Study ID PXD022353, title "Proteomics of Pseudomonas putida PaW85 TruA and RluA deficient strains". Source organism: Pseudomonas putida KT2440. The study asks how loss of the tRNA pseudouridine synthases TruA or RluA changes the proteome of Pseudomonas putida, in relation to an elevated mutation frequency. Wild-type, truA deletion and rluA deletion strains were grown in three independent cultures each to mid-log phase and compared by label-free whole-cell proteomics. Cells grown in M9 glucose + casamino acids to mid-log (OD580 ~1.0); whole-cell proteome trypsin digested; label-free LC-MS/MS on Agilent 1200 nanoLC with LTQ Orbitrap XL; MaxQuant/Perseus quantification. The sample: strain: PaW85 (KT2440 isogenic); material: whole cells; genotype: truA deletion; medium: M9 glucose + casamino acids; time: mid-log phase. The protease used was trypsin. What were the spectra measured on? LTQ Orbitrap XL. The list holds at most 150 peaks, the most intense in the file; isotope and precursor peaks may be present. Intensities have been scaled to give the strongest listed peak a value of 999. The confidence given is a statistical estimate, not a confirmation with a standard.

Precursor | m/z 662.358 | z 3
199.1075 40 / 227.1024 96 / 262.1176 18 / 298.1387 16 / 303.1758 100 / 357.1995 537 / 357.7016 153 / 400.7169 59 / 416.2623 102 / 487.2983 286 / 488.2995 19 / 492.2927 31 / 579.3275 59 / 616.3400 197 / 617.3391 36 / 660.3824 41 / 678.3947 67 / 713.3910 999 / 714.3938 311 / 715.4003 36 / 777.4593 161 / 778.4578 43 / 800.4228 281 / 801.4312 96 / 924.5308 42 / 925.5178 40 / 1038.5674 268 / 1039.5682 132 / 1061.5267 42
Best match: IGAIHSVVFGGFSPEALAGR (99%)
Mods: none | Explained intensity: 99% | Bond coverage: 12 of 19 | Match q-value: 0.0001 | Protein match: Acetyl-coenzyme A synthetase 1 (acsA1, Q88EH6) | Neutral mass: 1984.052 Da | Order taken from the database: I1-H5, A18-R20
Interpreted peaks: [(713.39, "y7"), (357.20, "y7++"), (714.39, "y7 iso1"), (487.30, "y5"), (800.42, "y8"), (1038.57, "b11"), (616.34, "y6"), (777.46, "b8"), (357.70, "y7++ iso1"), (1039.57, "b11 iso1"), (416.26, "y4"), (303.18, "y3"), (801.43, "y8 iso1"), (227.10, "internal PE"), (678.39, "b7"), (579.33, "b6"), (400.72, "y8++"), (778.46, "b8 iso1"), (924.53, "b9"), (1061.53, "y11"), (660.38, "b7-H2O"), (199.11, "internal PE-CO"), (617.34, "y6 iso1"), (715.40, "y7 iso2"), (492.29, "b5"), (488.30, "y5 iso1"), (262.12, "internal FGG"), (298.14, "internal PEA")]